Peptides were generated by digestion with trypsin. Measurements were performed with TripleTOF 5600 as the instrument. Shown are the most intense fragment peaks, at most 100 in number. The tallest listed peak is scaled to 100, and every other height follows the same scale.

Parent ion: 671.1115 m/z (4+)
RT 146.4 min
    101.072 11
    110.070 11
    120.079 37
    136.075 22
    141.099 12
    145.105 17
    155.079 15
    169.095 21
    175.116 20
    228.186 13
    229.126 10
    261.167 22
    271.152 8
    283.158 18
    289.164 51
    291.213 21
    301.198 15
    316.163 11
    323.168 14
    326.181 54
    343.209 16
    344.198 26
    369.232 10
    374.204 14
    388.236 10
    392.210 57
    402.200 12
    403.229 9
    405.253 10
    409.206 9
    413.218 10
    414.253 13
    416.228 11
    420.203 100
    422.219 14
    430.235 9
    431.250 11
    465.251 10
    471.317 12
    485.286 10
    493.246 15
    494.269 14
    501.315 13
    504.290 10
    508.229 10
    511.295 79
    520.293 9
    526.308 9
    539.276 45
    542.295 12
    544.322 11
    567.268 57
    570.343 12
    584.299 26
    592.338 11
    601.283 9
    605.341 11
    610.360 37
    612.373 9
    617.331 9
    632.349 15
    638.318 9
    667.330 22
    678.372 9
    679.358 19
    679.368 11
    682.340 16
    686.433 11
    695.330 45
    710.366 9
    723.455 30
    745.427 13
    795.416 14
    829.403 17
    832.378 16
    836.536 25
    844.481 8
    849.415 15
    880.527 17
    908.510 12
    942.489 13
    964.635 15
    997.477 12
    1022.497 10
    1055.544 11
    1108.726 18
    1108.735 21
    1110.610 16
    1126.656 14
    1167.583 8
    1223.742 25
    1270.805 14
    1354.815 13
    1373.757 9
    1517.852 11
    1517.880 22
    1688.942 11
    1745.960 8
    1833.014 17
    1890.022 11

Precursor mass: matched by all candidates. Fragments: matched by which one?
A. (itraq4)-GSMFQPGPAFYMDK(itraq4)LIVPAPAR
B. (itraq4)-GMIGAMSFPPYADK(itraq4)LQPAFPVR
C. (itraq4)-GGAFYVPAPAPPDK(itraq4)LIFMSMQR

(A)

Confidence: 99%
Peak identities:
101.072: immonium Q
120.079: immonium F
136.075: immonium Y
169.095: internal-PA
175.116: y1
229.126: y2-NH3
261.167: a2
271.152: b2-H2O
289.164: b2
316.163: internal-PAF
323.168: internal-PGPA
326.181: y3-NH3
343.209: y3
392.210: a3
402.200: b3-H2O
414.253: y4
420.203: b3
494.269: y5-NH3
501.315: internal-DK(itraq4)L
511.295: y5
539.276: a4
567.268: b4
610.360: y6
612.373: y10++
682.340: internal-YMDK(itraq4)
695.330: b5
723.455: y7
832.378: b7-NH3
836.536: y8
849.415: b7
908.510: y15-NH3++
1108.735: y9
1223.742: y10
1354.815: y11
1517.852: y12
1833.014: y15
1890.022: y16